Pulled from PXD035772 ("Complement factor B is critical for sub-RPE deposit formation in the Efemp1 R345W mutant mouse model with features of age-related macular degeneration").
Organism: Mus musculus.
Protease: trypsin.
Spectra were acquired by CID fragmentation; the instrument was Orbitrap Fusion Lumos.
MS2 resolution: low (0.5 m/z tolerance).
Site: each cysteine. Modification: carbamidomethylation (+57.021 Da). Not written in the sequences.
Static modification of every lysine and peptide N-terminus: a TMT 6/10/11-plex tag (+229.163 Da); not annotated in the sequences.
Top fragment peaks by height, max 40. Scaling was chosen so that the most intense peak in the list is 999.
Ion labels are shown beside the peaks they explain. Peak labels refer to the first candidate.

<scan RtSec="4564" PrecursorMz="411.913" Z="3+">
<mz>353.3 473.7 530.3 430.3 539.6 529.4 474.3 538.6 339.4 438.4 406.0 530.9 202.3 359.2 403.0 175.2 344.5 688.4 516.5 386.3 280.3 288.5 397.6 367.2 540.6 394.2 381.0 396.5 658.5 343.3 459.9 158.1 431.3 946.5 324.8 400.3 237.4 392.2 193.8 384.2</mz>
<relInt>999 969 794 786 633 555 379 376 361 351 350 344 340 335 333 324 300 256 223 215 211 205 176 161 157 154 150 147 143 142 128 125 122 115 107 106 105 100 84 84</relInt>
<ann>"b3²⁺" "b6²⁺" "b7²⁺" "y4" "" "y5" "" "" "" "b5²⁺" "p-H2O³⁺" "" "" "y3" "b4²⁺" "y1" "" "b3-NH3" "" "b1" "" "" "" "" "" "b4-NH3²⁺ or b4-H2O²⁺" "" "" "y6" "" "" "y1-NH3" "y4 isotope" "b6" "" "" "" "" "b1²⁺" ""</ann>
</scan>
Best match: RW[+3.9949]EVAALR
Confidence in the match: 0.90
Monoisotopic mass: 1232.7192 Da
Intensity explained: 59%
Bonds covered: 7 of 7
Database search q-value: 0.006
Protein match: Cytochrome b-c1 complex subunit 2, mitochondrial (Uqcrc2, Q9DB77)
Neutral mass: 1232.717 Da
Order not shown by the fragments: none